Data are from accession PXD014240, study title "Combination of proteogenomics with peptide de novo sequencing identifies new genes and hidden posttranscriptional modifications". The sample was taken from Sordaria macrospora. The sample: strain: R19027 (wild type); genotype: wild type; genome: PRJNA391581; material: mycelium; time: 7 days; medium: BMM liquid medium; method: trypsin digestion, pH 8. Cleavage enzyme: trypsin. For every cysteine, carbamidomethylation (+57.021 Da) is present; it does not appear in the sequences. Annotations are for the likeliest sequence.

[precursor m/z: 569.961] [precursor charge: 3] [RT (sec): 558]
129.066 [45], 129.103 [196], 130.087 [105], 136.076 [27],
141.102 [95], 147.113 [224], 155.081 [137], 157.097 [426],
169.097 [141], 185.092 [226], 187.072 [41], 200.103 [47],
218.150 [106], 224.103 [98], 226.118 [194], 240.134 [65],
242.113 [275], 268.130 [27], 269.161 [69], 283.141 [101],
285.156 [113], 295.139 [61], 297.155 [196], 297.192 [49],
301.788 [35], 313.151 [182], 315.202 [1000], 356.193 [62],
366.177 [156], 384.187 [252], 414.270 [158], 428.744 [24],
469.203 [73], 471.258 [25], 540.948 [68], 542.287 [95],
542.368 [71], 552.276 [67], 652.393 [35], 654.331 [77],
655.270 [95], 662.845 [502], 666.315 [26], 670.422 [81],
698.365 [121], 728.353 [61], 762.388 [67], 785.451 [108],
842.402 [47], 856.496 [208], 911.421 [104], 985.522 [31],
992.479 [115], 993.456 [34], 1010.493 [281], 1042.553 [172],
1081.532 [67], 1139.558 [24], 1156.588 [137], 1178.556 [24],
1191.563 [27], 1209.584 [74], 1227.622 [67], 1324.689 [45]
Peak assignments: 129.066 -> internal-GA | 129.103 -> y1-H2O | 130.087 -> y1-NH3 | 141.102 -> internal-AP-CO | 147.113 -> y1 | 155.081 -> internal-PG | 157.097 -> a2 | 169.097 -> internal-AP | 185.092 -> b2 | 187.072 -> internal-GE | 200.103 -> internal-GAA | 218.150 -> y2 | 224.103 -> b3-H2O | 226.118 -> internal-PGA | 240.134 -> internal-AAP | 242.113 -> b3 | 283.141 -> internal-PAN | 285.156 -> a4 | 295.139 -> b4-H2O | 297.155 -> internal-PGAA | 297.192 -> y3-H2O | 313.151 -> b4 | 315.202 -> y3 | 356.193 -> a5 | 366.177 -> b5-H2O | 384.187 -> b5 | 414.270 -> y4 | 428.744 -> y8++ | 469.203 -> internal-PANGE | 471.258 -> internal-DQKV | 540.948 -> y17+++ | 542.368 -> y5 | 552.276 -> b7 | 654.331 -> y13-NH3++ | 662.845 -> y13++ | 666.315 -> b8 | 670.422 -> y6 | 698.365 -> y14++ | 762.388 -> y16++ | 785.451 -> y7 | 856.496 -> y8 | 985.522 -> y9 | 1042.553 -> y10 | 1139.558 -> y11-NH3 | 1156.588 -> y11 | 1227.622 -> y12 | 1324.689 -> y13
Suggested sequence: SPGAAPANGEADQKVPAK - 99%
PTMs: none
Elemental formula: C72H118N22O26
Theoretical neutral mass: 1706.8588 Da
Intensity explained: 85%
From protein: RRM domain-containing protein (SMACR_01892, A0A8S8ZT56)
Protein positions: 432-449
Observed mass: 1706.861 Da
Stretches of unproven order: none